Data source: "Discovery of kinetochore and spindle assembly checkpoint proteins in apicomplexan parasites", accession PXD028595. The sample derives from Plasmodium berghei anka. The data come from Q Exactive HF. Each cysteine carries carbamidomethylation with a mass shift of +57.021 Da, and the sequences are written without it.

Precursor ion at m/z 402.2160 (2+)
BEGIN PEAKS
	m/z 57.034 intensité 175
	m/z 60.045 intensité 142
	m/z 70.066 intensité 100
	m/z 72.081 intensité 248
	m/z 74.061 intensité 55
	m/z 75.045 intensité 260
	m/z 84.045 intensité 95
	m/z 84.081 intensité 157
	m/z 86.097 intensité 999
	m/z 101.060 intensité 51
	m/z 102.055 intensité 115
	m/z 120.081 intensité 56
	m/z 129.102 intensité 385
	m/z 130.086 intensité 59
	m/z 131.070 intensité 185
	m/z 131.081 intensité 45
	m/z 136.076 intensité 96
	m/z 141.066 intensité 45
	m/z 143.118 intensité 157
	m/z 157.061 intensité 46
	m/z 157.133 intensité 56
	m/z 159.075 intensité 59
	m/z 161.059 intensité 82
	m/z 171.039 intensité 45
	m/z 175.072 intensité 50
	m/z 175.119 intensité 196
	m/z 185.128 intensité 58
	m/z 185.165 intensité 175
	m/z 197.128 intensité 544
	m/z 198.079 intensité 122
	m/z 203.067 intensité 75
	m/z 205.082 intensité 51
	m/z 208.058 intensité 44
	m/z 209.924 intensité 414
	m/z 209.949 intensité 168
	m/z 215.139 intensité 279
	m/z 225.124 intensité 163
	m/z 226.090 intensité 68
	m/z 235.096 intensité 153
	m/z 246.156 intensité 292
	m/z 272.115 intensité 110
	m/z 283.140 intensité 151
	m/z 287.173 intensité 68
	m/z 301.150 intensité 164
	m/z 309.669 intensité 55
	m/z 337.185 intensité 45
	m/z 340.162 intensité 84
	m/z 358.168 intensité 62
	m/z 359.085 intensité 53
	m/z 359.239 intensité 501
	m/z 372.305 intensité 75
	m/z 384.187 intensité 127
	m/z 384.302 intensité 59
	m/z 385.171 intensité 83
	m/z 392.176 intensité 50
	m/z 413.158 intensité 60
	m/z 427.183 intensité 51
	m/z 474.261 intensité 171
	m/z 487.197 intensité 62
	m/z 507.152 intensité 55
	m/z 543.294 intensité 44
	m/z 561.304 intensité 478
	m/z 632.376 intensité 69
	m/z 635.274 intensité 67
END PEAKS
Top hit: EISN(+0.98)LAR
Confidence: 0.99
PTMs: deamidation on N4
Formula: C33H58N10O13
Explained intensity: 38%
Bonds covered: 5 of 6
Neutral mass: 802.417 Da
Order not shown by the fragments: E1-I2
Ion assignments: 60.045 is imm(S), 84.045 is imm(E-H2O), 86.097 is imm(L/I), 102.055 is a1, 175.119 is y1, 215.139 is a2, 225.124 is b2-H2O, 246.156 is y2, 359.239 is y3, 427.183 is b4-H2O, 474.261 is y4, 543.294 is y5-H2O, 561.304 is y5